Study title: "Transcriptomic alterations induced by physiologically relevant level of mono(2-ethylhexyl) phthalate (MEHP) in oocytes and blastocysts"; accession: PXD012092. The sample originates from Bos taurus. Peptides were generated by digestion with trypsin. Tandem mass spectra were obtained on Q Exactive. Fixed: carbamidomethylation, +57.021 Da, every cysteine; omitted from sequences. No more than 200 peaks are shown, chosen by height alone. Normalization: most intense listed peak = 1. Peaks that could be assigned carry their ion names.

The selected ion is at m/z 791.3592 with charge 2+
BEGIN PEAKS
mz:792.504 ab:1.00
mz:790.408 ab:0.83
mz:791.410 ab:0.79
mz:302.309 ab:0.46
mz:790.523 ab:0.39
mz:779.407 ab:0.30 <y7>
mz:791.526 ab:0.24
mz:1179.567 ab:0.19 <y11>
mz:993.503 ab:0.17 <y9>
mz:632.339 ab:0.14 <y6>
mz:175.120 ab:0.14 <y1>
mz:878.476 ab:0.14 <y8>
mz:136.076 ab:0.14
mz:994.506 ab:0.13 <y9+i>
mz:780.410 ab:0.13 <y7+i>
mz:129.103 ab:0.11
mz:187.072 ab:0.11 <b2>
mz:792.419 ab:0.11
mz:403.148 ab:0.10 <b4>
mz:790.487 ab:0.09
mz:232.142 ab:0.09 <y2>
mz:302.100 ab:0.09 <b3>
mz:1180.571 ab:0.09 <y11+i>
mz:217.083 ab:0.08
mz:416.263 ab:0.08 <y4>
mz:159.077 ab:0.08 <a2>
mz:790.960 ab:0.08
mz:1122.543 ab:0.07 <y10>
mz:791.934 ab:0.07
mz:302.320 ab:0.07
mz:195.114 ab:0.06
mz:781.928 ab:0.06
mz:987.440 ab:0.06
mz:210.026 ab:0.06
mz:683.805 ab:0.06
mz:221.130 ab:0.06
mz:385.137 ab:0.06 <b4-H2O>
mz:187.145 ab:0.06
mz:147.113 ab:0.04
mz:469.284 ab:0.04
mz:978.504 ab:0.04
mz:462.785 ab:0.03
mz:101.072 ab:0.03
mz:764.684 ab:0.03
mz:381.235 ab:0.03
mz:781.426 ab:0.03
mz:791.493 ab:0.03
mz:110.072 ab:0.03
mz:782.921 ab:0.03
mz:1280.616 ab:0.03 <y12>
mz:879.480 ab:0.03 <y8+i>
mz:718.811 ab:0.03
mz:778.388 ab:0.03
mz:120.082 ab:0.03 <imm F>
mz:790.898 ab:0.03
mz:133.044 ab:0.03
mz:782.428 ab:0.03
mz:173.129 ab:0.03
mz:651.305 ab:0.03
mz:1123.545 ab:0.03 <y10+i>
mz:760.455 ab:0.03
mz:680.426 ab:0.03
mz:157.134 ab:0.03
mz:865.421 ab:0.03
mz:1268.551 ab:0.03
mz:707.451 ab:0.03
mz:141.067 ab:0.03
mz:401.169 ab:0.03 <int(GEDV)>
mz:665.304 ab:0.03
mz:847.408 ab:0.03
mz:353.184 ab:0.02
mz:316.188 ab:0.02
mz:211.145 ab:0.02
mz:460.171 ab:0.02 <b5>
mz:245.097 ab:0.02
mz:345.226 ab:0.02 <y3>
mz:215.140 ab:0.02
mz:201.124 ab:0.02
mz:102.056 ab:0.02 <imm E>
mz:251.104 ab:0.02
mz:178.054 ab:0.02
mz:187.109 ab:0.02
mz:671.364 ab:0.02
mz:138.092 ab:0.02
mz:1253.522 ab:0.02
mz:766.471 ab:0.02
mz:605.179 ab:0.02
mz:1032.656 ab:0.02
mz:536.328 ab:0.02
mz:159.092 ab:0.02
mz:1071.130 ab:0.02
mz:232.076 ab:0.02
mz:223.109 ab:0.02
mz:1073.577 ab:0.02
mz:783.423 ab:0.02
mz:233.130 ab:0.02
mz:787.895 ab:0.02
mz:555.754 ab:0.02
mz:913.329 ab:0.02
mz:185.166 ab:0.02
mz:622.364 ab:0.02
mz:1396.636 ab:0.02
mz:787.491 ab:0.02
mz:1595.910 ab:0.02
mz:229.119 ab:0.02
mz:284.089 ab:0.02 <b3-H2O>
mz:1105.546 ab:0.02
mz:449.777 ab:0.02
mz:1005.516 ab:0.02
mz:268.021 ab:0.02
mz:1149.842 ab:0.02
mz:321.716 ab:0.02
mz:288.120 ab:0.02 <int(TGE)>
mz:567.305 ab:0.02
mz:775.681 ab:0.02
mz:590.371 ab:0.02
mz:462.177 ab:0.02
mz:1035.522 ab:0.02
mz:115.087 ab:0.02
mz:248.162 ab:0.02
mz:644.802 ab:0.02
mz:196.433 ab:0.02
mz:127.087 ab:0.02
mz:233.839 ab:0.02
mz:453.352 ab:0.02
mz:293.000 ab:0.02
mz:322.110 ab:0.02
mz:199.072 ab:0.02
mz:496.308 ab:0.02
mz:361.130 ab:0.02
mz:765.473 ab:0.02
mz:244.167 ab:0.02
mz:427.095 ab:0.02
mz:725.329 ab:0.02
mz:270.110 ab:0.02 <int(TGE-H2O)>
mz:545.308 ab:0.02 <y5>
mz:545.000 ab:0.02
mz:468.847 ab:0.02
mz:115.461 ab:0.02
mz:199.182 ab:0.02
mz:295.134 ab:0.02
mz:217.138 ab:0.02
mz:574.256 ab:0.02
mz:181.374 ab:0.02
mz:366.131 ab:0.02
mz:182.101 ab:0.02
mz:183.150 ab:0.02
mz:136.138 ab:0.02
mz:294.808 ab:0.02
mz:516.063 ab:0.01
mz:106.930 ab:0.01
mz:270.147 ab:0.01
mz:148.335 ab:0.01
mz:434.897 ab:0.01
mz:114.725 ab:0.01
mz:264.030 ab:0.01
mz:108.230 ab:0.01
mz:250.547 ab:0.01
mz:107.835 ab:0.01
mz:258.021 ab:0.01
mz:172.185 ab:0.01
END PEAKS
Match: GEDTGEDVFSEALGR
Estimated probability: 99%
Mods: none | Elemental formula: C65H100N18O28 | Monoisotopic mass: 1580.6954 Da | Explained intensity: 25% | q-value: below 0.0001 | Residues whose order the peaks leave open: G1-E2